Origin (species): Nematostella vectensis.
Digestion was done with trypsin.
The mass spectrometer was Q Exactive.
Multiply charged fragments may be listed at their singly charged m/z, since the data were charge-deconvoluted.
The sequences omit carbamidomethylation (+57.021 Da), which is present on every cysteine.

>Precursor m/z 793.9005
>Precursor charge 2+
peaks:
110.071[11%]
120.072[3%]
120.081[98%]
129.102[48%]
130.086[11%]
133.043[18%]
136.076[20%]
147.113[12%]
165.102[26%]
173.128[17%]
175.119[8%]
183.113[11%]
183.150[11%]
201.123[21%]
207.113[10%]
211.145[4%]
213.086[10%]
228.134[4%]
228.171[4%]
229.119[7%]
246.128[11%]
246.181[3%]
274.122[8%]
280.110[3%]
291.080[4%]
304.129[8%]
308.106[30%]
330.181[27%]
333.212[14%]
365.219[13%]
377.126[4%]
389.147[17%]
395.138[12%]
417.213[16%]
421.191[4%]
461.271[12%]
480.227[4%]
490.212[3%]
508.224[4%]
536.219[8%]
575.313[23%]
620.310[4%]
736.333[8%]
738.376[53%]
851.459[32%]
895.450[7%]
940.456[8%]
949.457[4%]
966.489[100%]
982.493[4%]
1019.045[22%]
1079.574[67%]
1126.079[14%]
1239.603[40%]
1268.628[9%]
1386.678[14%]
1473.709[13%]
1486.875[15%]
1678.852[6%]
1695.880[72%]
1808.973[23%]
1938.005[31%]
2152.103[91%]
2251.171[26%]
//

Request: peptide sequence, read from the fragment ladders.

Since the precursor at m/z 793.9005 has charge 2+, its neutral mass is 1585.786 Da.

From the C-terminus, the y series, with water plus one proton (19.018) as its origin:
y1 147.113: +128.095 = K
y2 246.181: +99.068 = V
y3 333.212: +87.031 = S
y4 461.271: +128.059 = Q
y5 575.313: +114.042 = N
y6 738.376: +163.063 = Y
y7 851.459: +113.083 = L/I
y8 966.489: +115.030 = D
y9 1079.574: +113.085 = L/I
y10 1239.603: +160.029 = C(+57.02)
y11 1386.678: +147.075 = F
y12 1473.709: +87.031 = S
Interval from the last y ion to the full peptide (MH+): 113.08 = L/I

b ladder from the N-terminus, baseline proton = 1.007:
b2 201.123: +200.116 = possibly L/I + S, or T + V
b4 508.224: +307.101 = possibly C(+57.02) + F
b6 736.333: +228.109 = possibly D + L/I, or E + V, or M + P

The matching sequence is ISFCLDIYNQSVK, which has a calculated mass of 1585.781 Da. Note that the steps do not separate L from I.

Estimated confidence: near certain
Explained peaks:
  147.113 y1 +K
  246.181 y2 +V
  333.212 y3 +S
  461.271 y4 +Q
  575.313 y5 +N
  738.376 y6 +Y
  851.459 y7 +I
  966.489 y8 +D
  1079.574 y9 +L
  1239.603 y10 +C
  620.310 y10++
  1386.678 y11 +F
  1473.709 y12 +S
  201.123 b2 +IS
  508.224 b4 +FC
  736.333 b6 +LD
  129.102 y1-H2O
  130.086 y1-NH3
  228.171 y2-H2O
  949.457 y8-NH3
  183.113 b2-H2O
  330.181 b3-H2O
  490.212 b4-H2O
  173.128 a2
  480.227 a4
  229.119 internal LD
  246.128 internal CL-CO
  274.122 internal CL
  280.110 internal FC-CO
  308.106 internal FC
  377.126 internal SFC-H2O
  389.147 internal CLD
  395.138 internal SFC
  421.191 internal FCL
  536.219 internal FCLD
  120.081 F immonium
  133.043 C(cam) immonium
  136.076 Y immonium